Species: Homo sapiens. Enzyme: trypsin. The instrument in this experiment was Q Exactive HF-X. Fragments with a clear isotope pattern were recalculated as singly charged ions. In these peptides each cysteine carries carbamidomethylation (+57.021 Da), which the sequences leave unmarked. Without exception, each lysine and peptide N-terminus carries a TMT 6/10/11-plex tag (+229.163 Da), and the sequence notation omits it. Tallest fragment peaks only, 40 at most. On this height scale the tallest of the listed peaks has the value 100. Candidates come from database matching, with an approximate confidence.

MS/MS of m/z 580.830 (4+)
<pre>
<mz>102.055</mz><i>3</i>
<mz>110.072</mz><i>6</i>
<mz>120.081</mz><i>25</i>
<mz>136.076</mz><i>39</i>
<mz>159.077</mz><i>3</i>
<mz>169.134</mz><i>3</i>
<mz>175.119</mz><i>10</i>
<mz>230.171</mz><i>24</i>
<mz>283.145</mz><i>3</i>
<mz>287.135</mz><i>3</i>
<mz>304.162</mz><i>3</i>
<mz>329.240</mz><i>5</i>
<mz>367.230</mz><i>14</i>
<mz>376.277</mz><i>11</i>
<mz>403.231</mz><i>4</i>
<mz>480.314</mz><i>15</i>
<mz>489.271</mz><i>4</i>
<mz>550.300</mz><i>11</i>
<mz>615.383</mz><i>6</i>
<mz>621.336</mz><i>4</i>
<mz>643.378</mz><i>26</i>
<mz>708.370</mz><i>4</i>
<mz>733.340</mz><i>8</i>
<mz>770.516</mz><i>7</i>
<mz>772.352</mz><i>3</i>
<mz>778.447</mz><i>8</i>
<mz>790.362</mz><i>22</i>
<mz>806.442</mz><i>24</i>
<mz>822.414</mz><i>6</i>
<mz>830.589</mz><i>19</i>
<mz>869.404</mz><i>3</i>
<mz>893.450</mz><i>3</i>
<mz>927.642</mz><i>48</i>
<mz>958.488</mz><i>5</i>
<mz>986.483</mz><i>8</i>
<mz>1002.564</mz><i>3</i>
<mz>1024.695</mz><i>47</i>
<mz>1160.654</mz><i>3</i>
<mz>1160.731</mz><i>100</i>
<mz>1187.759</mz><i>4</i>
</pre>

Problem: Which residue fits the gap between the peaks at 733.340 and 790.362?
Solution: Here the gap is 57.022, a match for glycine (G) with its residue mass of 57.021.

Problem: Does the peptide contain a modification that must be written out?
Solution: Modifications to report: none.

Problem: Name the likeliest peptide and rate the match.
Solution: VCEDGPVFYPPPKK (0.99)

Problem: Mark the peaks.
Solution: y(4) at 927.64, y(5) at 1024.70, imm. Y at 136.08, imm. F at 120.08, intact tag at 230.17, b(5) at 790.36, y(3) at 830.59, y(1) at 376.28, b(4) at 733.34, b(7) at 986.48, a(7) at 958.49, b(1) at 329.24, b(2) at 489.27, y(6) at 1187.76, imm. E at 102.06, b(6)-H2O at 869.40, p 2+ at 1160.65, b(5)-H2O at 772.35

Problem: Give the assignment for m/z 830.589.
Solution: At m/z 830.589 the ion is y(3), which denotes the last 3 residues (PKK), charge 1+.

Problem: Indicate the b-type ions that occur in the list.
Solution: b1, b2, b4, b5 and b7.